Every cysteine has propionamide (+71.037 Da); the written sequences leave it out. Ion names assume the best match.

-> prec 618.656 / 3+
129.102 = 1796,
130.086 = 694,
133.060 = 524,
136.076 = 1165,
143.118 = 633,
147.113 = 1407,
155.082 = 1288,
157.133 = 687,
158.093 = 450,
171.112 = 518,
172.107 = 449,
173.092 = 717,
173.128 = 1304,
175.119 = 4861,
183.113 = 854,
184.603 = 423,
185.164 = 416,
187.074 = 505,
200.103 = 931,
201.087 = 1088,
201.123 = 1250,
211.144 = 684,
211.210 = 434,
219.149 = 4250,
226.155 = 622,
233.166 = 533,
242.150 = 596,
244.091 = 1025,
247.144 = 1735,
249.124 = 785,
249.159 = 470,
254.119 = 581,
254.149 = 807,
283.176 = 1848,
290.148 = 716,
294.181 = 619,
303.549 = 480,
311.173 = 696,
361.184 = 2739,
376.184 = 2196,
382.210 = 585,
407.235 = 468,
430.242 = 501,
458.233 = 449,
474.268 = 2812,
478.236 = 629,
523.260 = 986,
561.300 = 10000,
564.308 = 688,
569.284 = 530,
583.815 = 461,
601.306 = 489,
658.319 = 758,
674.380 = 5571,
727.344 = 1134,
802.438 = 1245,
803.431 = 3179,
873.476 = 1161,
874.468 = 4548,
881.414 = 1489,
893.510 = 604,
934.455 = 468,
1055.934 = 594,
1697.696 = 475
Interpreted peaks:
| m/z | ion |
|---|---|
| 175.119 | y1 |
| 290.148 | y2 |
| 361.184 | y3 |
| 474.268 | y4 |
| 561.300 | y5 |
| 674.380 | y6 |
| 803.431 | y7 |
| 874.468 | y8 |
| 564.308 | y11(2+) |
| 247.144 | b2 |
| 376.184 | b3 |
| 523.260 | b4 |
| 727.344 | b6 |
| 881.414 | b8 |
| 158.093 | y1-NH3 |
| 583.815 | y12-H2O(2+) |
| 219.149 | a2 |
| 143.118 | int VA-CO |
| 155.082 | int GP |
| 171.112 | int VA |
| 173.092 | int AQ[+0.9840]-CO |
| 173.128 | int LS-CO |
| 183.113 | int LS-H2O |
| 201.087 | int AQ[+0.9840] |
| 201.123 | int LS |
| 254.149 | int PGV |
| 311.173 | int GPGV |
ID: FVEFFGPGVAQ[+0.9840]LSIADR
Reliability: probable, 85%
Not ruled out: FVEFFGPGVAQLSIADR picked at isotope +1 (outside chance, 10%)
A deamidated peptide is hard to tell from a heavier isotope of the unmodified one.
Calculated mass: 1852.9360 Da
Matched intensity: 68%
From protein: Cytoplasmic aconitate hydratase (ACO1, Q0VCU1)
Location: 277-293
Species: Bos taurus
Precursor neutral mass: 1852.946 Da
Stretches of unproven order: F1-V2, F5-G6, P7-G8

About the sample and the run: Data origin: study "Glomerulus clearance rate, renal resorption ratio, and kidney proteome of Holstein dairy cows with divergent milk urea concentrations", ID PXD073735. Biological source: Bos taurus. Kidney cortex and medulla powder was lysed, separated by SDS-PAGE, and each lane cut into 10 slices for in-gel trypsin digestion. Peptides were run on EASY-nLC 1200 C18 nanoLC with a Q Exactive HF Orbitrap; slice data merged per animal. Sample conditions: strain: German Holstein; material: kidney cortex and medulla; medium: total mixed ration, 15% crude protein. Cleavage enzyme: trypsin. Which instrument? Q Exactive HF.